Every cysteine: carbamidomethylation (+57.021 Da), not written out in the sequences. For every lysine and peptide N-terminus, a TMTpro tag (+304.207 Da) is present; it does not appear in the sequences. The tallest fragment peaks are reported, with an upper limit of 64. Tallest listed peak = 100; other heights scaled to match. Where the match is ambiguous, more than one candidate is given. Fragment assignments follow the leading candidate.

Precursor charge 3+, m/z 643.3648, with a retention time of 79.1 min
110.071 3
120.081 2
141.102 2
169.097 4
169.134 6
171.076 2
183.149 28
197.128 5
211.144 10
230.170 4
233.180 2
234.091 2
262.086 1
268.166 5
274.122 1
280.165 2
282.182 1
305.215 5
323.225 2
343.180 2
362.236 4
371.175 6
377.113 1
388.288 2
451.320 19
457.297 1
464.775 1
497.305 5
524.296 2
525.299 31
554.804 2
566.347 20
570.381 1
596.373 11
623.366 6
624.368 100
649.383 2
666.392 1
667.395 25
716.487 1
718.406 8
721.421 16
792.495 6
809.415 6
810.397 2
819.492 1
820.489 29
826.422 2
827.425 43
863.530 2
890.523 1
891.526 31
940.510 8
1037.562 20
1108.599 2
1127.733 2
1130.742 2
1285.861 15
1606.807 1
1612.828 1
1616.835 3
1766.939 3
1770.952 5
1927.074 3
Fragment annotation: y1 +K = 451.320 | y2 +D = 566.347 | y3 +T = 667.395 | y4 +C = 827.425 | y5 +I = 940.510 | y6 +P = 1037.562 | y7 +A = 1108.599 | y7^2 = 554.804 | b1 +G = 362.236 | b2 +Y = 525.299 | b3 +V = 624.368 | b4 +P = 721.421 | b5 +V = 820.489 | b6 +A = 891.526 | y3-H2O = 649.383 | y4-H2O = 809.415 | y4-NH3 = 810.397 | a2 = 497.305 | a3 = 596.373 | a5 = 792.495 | a6 = 863.530 | internal-AP-CO = 141.102 | internal-AP = 169.097 | internal-VP-CO = 169.134 | internal-PI-CO = 183.149 | internal-VP = 197.128 | internal-PI = 211.144 | internal-CT-CO = 234.091 | internal-CT = 262.086 | internal-PVA = 268.166 | internal-IC = 274.122 | internal-API = 282.182 | internal-PIC = 371.175 | internal-CTD = 377.113 | whole tag = 305.215
Candidates:
1. GYVPVAPICTDK (prob. 99%)
Monoisotopic mass: 1927.0734 Da; Mass error: -0.4 ppm; Cleavages seen: 11 of 11; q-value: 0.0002; Stretches of unproven order: none

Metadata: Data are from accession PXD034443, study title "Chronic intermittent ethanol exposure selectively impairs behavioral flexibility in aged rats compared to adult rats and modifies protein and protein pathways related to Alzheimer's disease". Sample: Rattus norvegicus. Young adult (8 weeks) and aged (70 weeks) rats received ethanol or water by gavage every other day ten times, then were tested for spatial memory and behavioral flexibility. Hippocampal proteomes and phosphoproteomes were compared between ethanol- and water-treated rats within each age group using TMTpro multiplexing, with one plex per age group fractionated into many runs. Conditions of this sample: material: hippocampus; time: young adult (8 weeks old at start); tmt mix: ethanol gavage and water gavage rats; fraction: 9. The protein sample was treated with trypsin for digestion. The instrument in this experiment was Q Exactive HF.